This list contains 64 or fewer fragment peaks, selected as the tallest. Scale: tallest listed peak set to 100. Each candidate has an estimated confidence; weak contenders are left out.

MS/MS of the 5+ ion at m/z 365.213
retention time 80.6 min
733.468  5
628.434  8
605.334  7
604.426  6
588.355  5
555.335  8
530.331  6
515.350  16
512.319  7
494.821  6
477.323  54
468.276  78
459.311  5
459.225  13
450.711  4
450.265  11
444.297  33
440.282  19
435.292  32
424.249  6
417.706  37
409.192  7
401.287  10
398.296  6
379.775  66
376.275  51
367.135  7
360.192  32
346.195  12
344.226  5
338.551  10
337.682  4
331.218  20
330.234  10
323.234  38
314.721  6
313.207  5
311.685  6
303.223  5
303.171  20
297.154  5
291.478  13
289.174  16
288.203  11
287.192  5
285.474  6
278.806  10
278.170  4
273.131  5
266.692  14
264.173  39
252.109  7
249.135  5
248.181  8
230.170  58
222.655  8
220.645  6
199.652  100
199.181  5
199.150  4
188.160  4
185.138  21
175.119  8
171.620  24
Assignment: (+229.16)-THHNDTELIRK(+229.16)
P(correct): 99%
Monoisotopic mass: 1821.0263 Da
Intensity explained: 57%
Bonds covered: 10 of 10
Protein match: GMP synthase [glutamine-hydrolyzing] (GMPS, P49915)
Location: 390-400
Taxon: Homo sapiens
Observed mass: 1821.029 Da
Stretches of unproven order: none
Fragment ions:
733.468  5 (?)
628.434  8 (y3-NH3)
605.334  7 (b3)
604.426  6 (?)
588.355  5 (?)
555.335  8 (?)
530.331  6 (?)
515.350  16 (y2-NH3)
512.319  7 (int. ELIR)
494.821  6 (y6++)
477.323  54 (?)
468.276  78 (b2)
459.311  5 (?)
459.225  13 (b6-H2O++)
450.711  4 (?)
450.265  11 (b2-H2O)
444.297  33 (y5++)
440.282  19 (a2)
435.292  32 (y5-H2O++)
424.249  6 (?)
417.706  37 (b5++)
409.192  7 (b5-NH3++)
401.287  10 (?)
398.296  6 (?)
379.775  66 (y4++)
376.275  51 (y1)
367.135  7 (int. HND)
360.192  32 (b4++)
346.195  12 (?)
344.226  5 (?)
338.551  10 (?)
337.682  4 (?)
331.218  20 (b1)
330.234  10 (?)
323.234  38 (y3++)
314.721  6 (y3-NH3++)
313.207  5 (?)
311.685  6 (?)
303.223  5 (a1)
303.171  20 (b3++)
297.154  5 (?)
291.478  13 (?)
289.174  16 (?)
288.203  11 (?)
287.192  5 (?)
285.474  6 (?)
278.806  10 (b5+++)
278.170  4 (?)
273.131  5 (?)
266.692  14 (y2++)
264.173  39 (?)
252.109  7 (int. HN)
249.135  5 (?)
248.181  8 (?)
230.170  58 (cleaved tag)
222.655  8 (?)
220.645  6 (?)
199.652  100 (?)
199.181  5 (?)
199.150  4 (?)
188.160  4 (?)
185.138  21 (?)
175.119  8 (?)
171.620  24 (?)

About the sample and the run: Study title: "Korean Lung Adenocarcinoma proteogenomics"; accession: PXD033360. organism=Homo sapiens. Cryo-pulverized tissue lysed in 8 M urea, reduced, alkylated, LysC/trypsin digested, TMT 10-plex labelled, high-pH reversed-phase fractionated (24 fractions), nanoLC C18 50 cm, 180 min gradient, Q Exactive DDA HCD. Sample details: material: lung tissue; clinical group: never-smoker lung adenocarcinoma without EGFR or ALK alteration; extract: tryptic peptides, high-pH reversed-phase fraction, global proteome; fraction: 15. Proteins were subjected to digestion with trypsin. Measured on Q Exactive (HCD).